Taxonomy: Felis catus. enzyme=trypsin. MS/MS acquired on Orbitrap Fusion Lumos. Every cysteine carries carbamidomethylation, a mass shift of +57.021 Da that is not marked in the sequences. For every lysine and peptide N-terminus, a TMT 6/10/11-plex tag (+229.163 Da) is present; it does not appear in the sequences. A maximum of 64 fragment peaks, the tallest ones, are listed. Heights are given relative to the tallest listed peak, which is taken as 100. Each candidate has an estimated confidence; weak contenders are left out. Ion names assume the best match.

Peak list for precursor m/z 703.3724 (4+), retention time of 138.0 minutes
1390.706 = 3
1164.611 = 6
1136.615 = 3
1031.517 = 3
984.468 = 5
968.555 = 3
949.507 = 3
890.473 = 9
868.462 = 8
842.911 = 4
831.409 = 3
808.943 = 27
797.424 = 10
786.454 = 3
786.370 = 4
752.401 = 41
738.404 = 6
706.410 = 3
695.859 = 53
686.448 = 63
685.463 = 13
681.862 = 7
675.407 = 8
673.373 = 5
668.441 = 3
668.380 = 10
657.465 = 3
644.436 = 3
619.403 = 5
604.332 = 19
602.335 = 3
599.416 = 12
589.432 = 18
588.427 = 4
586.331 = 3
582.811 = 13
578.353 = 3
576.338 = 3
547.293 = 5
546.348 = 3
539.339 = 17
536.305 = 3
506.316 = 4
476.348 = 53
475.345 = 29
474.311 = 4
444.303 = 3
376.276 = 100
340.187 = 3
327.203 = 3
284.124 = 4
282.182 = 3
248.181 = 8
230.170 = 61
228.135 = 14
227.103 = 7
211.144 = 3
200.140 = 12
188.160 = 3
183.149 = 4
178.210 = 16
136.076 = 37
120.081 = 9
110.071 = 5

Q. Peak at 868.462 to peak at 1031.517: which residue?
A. The match is tyrosine (Y): gap 163.055, residue mass 163.063.

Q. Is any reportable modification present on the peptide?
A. Modifications to report: none.

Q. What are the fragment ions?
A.
y1 +K	376.28
y2 +Y	539.34
y3 +E	668.38
y4 +E	797.42
y5 +A	868.46
y6 +Y	1031.52
b6^2	547.29
b7 +A	1164.61
b7^2	582.81
b9 +PE	1390.71
b9^2	695.86
b10^2 +L	752.40
b11^2 +L	808.94
b12^2 +Y	890.47
a7	1136.62
int. PE	227.10
int. PEL	340.19
imm H	110.07
imm F	120.08
imm Y	136.08
cleaved tag	230.17

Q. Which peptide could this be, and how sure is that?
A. RHPYFYAPELLYYAEEYK (firm)

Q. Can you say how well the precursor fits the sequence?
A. The error is +3.0 ppm relative to the theoretical m/z of 703.3703.